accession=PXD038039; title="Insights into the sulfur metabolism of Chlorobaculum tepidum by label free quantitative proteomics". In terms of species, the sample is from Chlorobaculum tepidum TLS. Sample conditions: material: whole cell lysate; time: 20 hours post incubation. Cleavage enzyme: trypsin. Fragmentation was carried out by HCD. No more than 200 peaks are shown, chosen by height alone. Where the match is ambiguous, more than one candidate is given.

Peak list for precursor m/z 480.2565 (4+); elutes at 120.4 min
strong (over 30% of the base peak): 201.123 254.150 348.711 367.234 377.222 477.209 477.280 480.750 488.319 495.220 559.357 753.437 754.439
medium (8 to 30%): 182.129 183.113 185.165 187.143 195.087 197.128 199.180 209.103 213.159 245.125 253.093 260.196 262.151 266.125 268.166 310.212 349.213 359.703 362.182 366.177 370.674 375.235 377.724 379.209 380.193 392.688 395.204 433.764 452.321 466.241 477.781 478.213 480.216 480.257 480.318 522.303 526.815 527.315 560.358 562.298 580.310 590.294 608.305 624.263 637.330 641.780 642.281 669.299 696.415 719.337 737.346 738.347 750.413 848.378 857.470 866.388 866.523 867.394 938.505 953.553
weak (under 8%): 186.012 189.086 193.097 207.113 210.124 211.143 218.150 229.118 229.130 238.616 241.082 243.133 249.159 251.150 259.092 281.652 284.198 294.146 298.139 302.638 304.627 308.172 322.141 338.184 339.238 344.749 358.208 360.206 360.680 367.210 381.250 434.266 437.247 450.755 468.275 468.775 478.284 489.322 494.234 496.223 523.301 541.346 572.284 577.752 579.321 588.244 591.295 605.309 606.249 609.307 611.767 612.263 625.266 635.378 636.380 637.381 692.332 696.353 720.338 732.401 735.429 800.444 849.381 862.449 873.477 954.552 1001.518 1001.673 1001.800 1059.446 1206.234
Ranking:
* ELHDIEEVSIGHAIISR (99%)
Modified residues: none
Chemical formula: C83H136N24O28
Precursor mass error: +0.7 ppm
Share of listed intensity explained: 63%
Cleavages seen: 14 of 16
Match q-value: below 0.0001
Protein match: Pyridoxine 5'-phosphate synthase (pdxJ, Q8KFJ5)
Protein positions: 202-218
Measured neutral mass: 1916.997 Da
Labelled peaks: y2 = 262.151 | y3 = 375.235 | y4 = 488.319 | y5 = 559.357 | y6 = 696.415 | y6 2+ = 348.711 | y7 = 753.437 | y7 2+ = 377.222 | y8 = 866.523 | y8 2+ = 433.764 | y9 = 953.553 | y9 2+ = 477.280 | y10 2+ = 526.815 | b2 = 243.133 | b3 = 380.193 | b4 = 495.220 | b5 = 608.305 | b6 = 737.346 | b7 = 866.388 | y2-NH3 = 245.125 | y3-NH3 = 358.208 | y5-H2O = 541.346 | y7-H2O = 735.429 | y9-H2O 2+ = 468.275 | b3-H2O = 362.182 | b4-H2O = 477.209 | b5-H2O = 590.294 | b6-H2O = 719.337 | b7-H2O = 848.378 | a5 = 580.310 | parent 4+ = 480.257 | int(SI-H2O) = 183.113 | int(GH) = 195.087 | int(SI) = 201.123 | int(HA) = 209.103 | int(DI) = 229.118 | int(EE-H2O) = 241.082 | int(LH) = 251.150 | int(HD) = 253.093 | int(EE) = 259.092 | int(GHA) = 266.125 | int(IGH) = 308.172 | int(LHD) = 366.177 | int(IGHA) = 379.209 | int(SIGH) = 395.204 | y6 2+ isotope = 349.213 | y7 2+ isotope = 377.724 | y8 2+ isotope = 434.266 | y9 2+ isotope = 477.781 | b4-H2O isotope = 478.213 | y9 2+ 2nd isotope = 478.284 | y4 isotope = 489.322 | b4 isotope = 496.223 | y10 2+ isotope = 527.315 | y5 isotope = 560.358 | b5-H2O isotope = 591.295 | b5 isotope = 609.307 | b6-H2O isotope = 720.338 | b6 isotope = 738.347 | y7 isotope = 754.439 | b7-H2O isotope = 849.381 | b7 isotope = 867.394 | y9 isotope = 954.552